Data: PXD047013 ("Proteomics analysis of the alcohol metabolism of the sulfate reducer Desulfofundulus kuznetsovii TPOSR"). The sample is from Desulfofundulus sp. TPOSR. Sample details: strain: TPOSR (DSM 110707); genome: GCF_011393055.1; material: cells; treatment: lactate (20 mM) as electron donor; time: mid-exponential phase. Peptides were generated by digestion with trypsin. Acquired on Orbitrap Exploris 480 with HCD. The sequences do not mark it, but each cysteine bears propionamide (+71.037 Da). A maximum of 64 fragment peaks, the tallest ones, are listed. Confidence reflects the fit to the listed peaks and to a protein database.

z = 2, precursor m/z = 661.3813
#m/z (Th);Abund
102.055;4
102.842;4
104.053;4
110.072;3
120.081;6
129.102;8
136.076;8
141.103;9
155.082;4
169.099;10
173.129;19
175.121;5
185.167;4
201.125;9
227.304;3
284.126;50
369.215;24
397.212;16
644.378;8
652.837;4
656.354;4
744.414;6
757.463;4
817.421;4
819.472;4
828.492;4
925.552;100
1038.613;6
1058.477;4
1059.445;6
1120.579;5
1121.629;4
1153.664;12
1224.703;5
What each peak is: 102.055 (imm. E), 141.103 (a2), 169.099 (b2), 175.121 (y1), 284.126 (b3), 369.215 (a4), 397.212 (b4), 644.378 (y6), 757.463 (y7), 828.492 (y8), 925.552 (y9), 1153.664 (y11), 1224.703 (y12)
Leading candidate: PADLPALVEAIGR
Assignment confidence: high
Theoretical neutral mass: 1320.7402 Da
Precursor mass error: +6.0 ppm
Intensity explained: 68%
Bonds covered: 8 of 12
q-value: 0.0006
Source protein: Acetyltransferase (SAMN02745219_01243, A0A1M6ELP2)
Position in protein: 623-635
Observed mass: 1320.748 Da
Stretches of unproven order: V8-G12